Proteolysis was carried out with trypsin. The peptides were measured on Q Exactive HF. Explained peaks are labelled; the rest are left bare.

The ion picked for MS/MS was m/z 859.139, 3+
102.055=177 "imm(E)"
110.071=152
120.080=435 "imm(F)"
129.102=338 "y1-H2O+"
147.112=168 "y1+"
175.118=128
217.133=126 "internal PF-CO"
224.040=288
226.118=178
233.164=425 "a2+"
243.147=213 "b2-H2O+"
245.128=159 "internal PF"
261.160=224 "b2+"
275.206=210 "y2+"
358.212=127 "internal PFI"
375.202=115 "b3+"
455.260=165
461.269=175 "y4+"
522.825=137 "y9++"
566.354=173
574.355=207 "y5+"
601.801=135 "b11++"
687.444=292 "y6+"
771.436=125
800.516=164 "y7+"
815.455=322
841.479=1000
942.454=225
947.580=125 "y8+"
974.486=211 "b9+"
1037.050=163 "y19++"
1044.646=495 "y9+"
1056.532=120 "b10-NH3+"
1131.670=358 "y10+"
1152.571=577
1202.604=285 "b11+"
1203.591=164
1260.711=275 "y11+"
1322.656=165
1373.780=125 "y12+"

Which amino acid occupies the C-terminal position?
K, that is, lysine.

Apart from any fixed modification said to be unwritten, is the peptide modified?
No, nothing to report.

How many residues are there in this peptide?
It contains 23 residues.

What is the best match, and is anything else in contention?
1. FINKPETGSVELESPFILLADKK - 99%

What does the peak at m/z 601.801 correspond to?
m/z 601.801 is assigned as b11++, that is, the first 11 residues (FINKPETGSVE), charge 2+.

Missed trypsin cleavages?
After K22; 1 in total.

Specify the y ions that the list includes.
y1, y2, y4, y5, y6, y7, y8, y9, y10, y11, y12 and y19.

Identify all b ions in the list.
b2, b3, b9 and b11.